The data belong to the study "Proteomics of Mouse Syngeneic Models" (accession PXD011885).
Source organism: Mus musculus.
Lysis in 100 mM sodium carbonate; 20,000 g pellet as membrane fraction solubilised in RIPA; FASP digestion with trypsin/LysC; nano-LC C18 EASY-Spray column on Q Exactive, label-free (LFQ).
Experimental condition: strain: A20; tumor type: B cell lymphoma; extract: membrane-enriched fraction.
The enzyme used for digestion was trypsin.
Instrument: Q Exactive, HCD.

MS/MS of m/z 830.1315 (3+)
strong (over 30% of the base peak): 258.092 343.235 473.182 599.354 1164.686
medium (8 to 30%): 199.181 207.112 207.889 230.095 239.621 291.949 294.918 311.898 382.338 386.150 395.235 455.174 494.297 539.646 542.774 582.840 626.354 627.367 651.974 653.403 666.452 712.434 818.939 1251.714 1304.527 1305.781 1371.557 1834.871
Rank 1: LLDQGILVPC[+57.0215]QSPWNTPLLPVK, probability 60%
Neutral mass: 2487.373 Da
Annotation:
| m/z | ion |
|---|---|
| 199.18 | a2 |
| 343.24 | y3 |
| 386.15 | int. PC[+57.0215]Q |
| 473.18 | int. PC[+57.0215]QS |
| 582.84 | y10++ |
| 626.35 | y11++ |
| 666.45 | y6 |
| 818.94 | y14++ |
| 1164.69 | y10 |
| 1251.71 | y11 |